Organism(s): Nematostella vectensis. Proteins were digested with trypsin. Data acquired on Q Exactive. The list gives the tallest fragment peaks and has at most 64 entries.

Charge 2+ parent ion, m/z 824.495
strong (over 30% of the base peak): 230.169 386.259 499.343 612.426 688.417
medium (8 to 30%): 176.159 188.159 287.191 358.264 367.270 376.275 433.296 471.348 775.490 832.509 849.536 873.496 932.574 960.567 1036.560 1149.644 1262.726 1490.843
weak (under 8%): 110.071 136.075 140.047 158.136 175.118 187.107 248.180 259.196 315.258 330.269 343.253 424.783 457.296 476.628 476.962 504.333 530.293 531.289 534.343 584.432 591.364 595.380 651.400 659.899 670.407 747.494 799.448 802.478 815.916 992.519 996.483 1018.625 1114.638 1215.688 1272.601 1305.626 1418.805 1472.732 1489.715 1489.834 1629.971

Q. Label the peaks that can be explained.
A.
m/z 376.275: y1 +K(+229.16)
m/z 433.296: y2 +G
m/z 534.343: y3 +T
m/z 591.364: y4 +G
m/z 688.417: y5 +P
m/z 873.496: y7 +GQ
m/z 1036.560: y8 +Y
m/z 1149.644: y9 +L
m/z 1262.726: y10 +I
m/z 287.191: b1 +(+229.16)-G
m/z 386.259: b2 +V
m/z 499.343: b3 +I
m/z 612.426: b4 +L
m/z 775.490: b5 +Y
m/z 832.509: b6 +G
m/z 960.567: b7 +Q
m/z 1114.638: b9 +PG
m/z 1215.688: b10 +T
m/z 670.407: y5-H2O
m/z 799.448: y6-NH3
m/z 259.196: a1
m/z 358.264: a2
m/z 471.348: a3
m/z 584.432: a4
m/z 747.494: a5
m/z 932.574: a7
m/z 136.075: immonium Y
m/z 230.169: intact tag

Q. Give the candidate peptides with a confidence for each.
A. (+229.16)-GVILYGQPGTGK(+229.16)
Reliability: confident
Competing matches: none in contention

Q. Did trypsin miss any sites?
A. None were missed.